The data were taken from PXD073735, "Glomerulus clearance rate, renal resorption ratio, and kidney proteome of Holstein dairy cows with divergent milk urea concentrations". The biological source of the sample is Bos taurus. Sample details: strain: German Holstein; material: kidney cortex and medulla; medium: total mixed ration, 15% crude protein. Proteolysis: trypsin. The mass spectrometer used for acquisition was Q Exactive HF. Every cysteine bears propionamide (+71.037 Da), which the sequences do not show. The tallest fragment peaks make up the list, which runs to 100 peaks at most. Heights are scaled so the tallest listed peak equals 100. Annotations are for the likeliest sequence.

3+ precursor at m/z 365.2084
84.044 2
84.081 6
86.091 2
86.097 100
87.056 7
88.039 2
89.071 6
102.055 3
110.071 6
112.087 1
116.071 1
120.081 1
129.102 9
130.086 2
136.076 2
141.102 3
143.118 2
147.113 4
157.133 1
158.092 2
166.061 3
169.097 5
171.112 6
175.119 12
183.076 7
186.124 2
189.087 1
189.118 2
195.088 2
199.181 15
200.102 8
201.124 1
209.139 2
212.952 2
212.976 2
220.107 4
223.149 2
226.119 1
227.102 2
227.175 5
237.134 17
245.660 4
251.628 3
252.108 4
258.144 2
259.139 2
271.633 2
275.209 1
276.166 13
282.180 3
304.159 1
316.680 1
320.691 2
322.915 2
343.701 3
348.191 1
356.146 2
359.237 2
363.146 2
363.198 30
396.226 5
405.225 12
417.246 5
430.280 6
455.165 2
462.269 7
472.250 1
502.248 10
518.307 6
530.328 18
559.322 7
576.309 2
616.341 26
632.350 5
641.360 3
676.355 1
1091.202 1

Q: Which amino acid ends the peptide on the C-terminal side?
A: Arginine (R).

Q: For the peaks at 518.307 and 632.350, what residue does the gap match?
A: The gap comes to 114.043. The residue that fits is asparagine (N), residue mass 114.043.

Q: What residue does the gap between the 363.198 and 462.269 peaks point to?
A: Gap: 99.071 | Match: valine (V) | Residue mass: 99.068

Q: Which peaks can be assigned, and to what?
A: {"175.119": "y_1", "276.166": "y_2", "363.198": "y_3", "462.269": "y_4", "576.309": "y_5", "237.134": "b_2", "405.225": "b_4", "518.307": "b_5", "632.350": "b_6", "316.680": "b_6++", "158.092": "y_1-NH3", "259.139": "y_2-NH3", "209.139": "a_2", "141.102": "int(PA-CO)", "169.097": "int(PA)", "189.087": "int(ST)", "282.180": "int(PAL)", "396.226": "int(PALN)", "86.097": "imm L/I", "87.056": "imm N", "110.071": "imm H", "112.087": "imm R-NH3"}

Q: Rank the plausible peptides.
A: VHPALNVSTR
How sure: 0.99
Competing matches: none

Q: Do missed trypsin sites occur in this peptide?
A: No site was missed.